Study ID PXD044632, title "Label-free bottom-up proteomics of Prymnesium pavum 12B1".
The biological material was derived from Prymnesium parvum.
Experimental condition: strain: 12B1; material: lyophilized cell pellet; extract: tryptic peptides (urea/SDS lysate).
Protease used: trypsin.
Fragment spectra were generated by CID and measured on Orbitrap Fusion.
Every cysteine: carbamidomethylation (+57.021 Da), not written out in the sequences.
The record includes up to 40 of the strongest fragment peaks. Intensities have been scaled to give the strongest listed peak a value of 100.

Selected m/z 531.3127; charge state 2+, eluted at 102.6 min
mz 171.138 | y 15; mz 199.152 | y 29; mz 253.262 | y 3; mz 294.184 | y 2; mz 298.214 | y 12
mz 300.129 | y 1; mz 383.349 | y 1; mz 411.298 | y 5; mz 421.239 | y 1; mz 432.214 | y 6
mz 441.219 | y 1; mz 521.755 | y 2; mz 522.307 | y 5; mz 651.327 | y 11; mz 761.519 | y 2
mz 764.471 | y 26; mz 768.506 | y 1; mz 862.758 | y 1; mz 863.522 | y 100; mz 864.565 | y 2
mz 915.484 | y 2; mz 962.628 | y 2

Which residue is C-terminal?
K (lysine).

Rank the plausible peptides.
VVVIEDLFK 0.99

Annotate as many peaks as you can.
y7 (863.522), b2 (199.152), b3 (298.214), y5 (651.327), y4 (522.307), b4 (411.298), y2 (294.184), b8 (915.484)

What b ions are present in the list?
b2, b3, b4 and b8.

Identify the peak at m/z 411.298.
The identity of the m/z 411.298 peak is b4: the first 4 residues (VVVI), charge 1+.

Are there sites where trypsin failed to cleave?
No site was missed.

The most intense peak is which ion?
m/z 863.522 = y7; the last 7 residues (VIEDLFK), charge 1+.